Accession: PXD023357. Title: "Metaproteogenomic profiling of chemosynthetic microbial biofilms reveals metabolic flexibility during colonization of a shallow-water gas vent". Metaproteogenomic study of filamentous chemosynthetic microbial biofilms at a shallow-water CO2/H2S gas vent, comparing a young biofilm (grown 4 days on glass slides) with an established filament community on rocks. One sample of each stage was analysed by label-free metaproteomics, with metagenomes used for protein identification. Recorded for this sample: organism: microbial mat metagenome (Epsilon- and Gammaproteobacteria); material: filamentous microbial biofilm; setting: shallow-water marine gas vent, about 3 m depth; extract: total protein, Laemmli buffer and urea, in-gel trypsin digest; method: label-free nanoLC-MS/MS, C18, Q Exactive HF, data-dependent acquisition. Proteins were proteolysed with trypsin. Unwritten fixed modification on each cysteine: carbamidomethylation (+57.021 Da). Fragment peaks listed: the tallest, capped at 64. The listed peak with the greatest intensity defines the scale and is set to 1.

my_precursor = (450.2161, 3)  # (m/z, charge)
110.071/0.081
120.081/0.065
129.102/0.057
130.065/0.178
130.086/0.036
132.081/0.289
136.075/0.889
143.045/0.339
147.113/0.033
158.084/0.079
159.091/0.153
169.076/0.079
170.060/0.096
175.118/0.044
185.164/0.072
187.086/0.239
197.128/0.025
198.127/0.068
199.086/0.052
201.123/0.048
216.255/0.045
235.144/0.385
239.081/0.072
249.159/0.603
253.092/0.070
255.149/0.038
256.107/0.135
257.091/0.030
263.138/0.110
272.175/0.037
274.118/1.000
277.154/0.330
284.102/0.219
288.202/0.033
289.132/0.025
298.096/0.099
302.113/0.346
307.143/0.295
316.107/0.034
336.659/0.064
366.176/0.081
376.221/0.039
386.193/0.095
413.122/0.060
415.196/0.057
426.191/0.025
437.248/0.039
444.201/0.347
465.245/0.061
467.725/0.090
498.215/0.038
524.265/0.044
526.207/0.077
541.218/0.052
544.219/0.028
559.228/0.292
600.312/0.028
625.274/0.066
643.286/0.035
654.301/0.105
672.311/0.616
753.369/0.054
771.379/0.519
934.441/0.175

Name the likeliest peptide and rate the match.
DWLYVLDHCK [99%]

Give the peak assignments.
110.071	immonium H
129.102	y1-H2O
130.086	y1-NH3
136.075	immonium Y
147.113	y1
159.091	immonium W
235.144	int(YV-CO)
249.159	int(LY-CO)
253.092	int(DH)
263.138	int(YV)
274.118	a2
277.154	int(LY)
284.102	b2-H2O
289.132	y2-H2O
298.096	int(HC)
302.113	b2
307.143	y2
336.659	y5++
366.176	int(LDH)
376.221	int(LYV)
386.193	y6++
413.122	int(DHC)
415.196	b3
426.191	y3-H2O
444.201	y3
465.245	int(VLDH)
467.725	y7++
524.265	y8++
526.207	int(LDHC)
541.218	y4-H2O
559.228	y4
654.301	y5-H2O
672.311	y5
753.369	y6-H2O
771.379	y6
934.441	y7